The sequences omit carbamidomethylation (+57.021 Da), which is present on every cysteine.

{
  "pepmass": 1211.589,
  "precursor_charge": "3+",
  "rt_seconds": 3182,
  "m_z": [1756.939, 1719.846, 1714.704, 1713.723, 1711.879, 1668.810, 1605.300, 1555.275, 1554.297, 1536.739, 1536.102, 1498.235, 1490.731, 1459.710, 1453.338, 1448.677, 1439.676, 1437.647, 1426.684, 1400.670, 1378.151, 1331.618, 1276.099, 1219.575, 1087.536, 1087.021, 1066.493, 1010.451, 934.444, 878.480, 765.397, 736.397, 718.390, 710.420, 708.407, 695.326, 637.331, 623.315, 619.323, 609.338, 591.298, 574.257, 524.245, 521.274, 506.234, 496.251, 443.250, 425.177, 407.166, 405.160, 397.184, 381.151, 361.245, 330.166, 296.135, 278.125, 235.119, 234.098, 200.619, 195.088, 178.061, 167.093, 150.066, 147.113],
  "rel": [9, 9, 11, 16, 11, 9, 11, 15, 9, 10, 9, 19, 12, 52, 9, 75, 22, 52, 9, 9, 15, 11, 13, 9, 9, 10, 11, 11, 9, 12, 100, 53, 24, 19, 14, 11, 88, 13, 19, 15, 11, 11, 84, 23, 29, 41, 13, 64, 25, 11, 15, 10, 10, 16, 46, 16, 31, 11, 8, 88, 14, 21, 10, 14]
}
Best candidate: GHTEVIVPHLTESYNSHRDPPEEEIPFCTLK with an M+1 precursor
ID confidence: probable, 90%
Next best: none
Modified residues: only the fixed ones; Chemical formula: C160H243N43O52S; Theoretical neutral mass: 3630.7413 Da; Matched intensity: 73%; Protein: Ubiquitin-like modifier-activating enzyme 6 (UBA6, A0AVT1); Position in protein: 598-628; Neutral mass: 3631.745 Da (M+1 peak); Order not shown by the fragments: G1-H2, P8-H9, L10-S16, H17-D19, P20-E24, P26-F27, T29-L30
Fragment annotation:
m/z 147.11: y1+
m/z 167.09: a2+
m/z 195.09: b2+
m/z 235.12: int PH
m/z 278.13: b3-H2O+
m/z 296.14: b3+
m/z 330.17: int TEV
m/z 361.25: y3+
m/z 397.18: a4+
m/z 405.16: int PFC
m/z 407.17: b4-H2O+
m/z 425.18: b4+
m/z 443.25: int TEVI
m/z 496.25: a5+
m/z 506.23: b5-H2O+
m/z 521.27: y4+
m/z 524.25: b5+
m/z 609.34: a6+
m/z 619.32: b6-H2O+
m/z 637.33: b6+
m/z 695.33: int PPEEEI
m/z 708.41: a7+
m/z 718.39: b7-H2O+
m/z 736.40: b7+
m/z 765.40: y6+
m/z 878.48: y7+
m/z 934.44: y15++
m/z 1087.02: b19++
m/z 1331.62: y22++
m/z 1439.68: y24-H2O++
m/z 1448.68: y24++
m/z 1459.71: y12+
m/z 1668.81: y28++

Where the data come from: The sample was prepared from Homo sapiens. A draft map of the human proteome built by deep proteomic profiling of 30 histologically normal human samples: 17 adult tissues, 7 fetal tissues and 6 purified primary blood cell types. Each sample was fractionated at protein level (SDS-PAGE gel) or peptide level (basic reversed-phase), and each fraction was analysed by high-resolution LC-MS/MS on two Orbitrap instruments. Sample details: clinical group: histologically normal; time: fetal; material: ovary; extract: basic reversed-phase peptide fractionation; method: basic reversed-phase fractionation, LTQ Orbitrap Elite; fraction: 10. Protease used: trypsin. The fragmentation method was HCD.